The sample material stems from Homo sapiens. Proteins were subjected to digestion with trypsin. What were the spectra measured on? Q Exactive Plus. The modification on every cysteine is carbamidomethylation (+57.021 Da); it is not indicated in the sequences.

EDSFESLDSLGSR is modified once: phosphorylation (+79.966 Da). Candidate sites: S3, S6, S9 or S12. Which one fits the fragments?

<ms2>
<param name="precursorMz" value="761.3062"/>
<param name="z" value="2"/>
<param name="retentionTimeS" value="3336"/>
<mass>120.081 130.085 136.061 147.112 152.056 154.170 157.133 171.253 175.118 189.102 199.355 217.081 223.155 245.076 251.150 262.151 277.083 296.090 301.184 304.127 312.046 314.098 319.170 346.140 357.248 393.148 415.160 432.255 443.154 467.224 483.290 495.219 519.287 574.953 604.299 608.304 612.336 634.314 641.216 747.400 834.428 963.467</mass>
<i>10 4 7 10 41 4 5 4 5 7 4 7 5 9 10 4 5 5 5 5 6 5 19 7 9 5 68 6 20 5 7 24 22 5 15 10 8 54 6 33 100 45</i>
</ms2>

S3 bears the modification, and the peptide is EDS(ph)FESLDSLGSR. A fit to y8 at 834.428 and y9 at 963.467 is obtained with S3 and not with S6. Checked against y6 at 634.314, y8 at 834.428 and y9 at 963.467: S3 fits, no fit for S9. y6 at 634.314, y8 at 834.428 and y9 at 963.467 can be matched with the modification on S3, but not with it on S12.

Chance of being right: 99%
Ion assignments: 120.08 F immonium | 175.12 y1 | 217.08 a2 | 245.08 b2 | 262.15 y2 | 314.10 b3-H3PO4 | 319.17 y3 | 432.26 y4 | 519.29 y5 | 634.31 y6 | 747.40 y7 | 834.43 y8 | 963.47 y9